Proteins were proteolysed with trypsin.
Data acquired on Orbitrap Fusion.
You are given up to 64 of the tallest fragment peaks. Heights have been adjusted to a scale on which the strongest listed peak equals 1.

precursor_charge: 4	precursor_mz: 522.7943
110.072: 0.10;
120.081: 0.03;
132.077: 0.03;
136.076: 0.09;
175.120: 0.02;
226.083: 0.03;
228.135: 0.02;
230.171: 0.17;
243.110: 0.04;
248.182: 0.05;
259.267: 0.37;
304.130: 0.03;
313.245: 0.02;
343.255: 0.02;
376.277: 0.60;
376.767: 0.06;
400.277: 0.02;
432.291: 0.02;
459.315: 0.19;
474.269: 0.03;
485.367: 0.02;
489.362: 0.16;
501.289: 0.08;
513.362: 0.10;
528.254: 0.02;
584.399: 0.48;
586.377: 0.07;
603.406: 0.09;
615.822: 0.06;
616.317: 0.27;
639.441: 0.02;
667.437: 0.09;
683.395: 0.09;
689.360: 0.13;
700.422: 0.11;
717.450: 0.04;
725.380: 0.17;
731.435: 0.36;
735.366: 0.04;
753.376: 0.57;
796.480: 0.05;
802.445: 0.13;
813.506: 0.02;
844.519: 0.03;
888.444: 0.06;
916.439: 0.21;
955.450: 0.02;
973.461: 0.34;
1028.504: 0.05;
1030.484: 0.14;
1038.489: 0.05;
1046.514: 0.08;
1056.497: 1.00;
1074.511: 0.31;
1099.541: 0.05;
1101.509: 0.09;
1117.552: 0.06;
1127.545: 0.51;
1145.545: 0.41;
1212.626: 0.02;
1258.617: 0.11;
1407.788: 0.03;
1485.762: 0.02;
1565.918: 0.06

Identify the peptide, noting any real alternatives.
[TMT6plex]-VGDDHYGTAILNNLK[TMT6plex]
ID confidence: near certain, 99%
Other possibilities: n/a

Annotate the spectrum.
376.277 [y1]; 489.362 [y2]; 603.406 [y3]; 717.450 [y4]; 501.289 [b3]; 616.317 [b4]; 753.376 [b5]; 916.439 [b6]; 973.461 [b7]; 1074.511 [b8]; 1145.545 [b9]; 1485.762 [b12]; 586.377 [y3-NH3]; 700.422 [y4-NH3]; 813.506 [y5-NH3]; 735.366 [b5-H2O]; 955.450 [b7-H2O]; 1056.497 [b8-H2O]; 1127.545 [b9-H2O]; 725.380 [a5]; 888.444 [a6]; 1046.514 [a8]; 1117.552 [a9]; 228.135 [internal LN]; 110.072 [immonium H]; 136.076 [immonium Y]; 230.171 [intact tag]

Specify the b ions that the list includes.
b3, b4, b5, b6, b7, b8, b9 and b12.

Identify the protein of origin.
Ribokinase (rbsK, P36945), residues 61 to 75.

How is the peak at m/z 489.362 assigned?
m/z 489.362 is identified as y2, representing the last 2 residues (LK), charge 1+.

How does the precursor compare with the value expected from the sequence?
Using the theoretical m/z of 522.7927, one obtains an error of +3.1 ppm.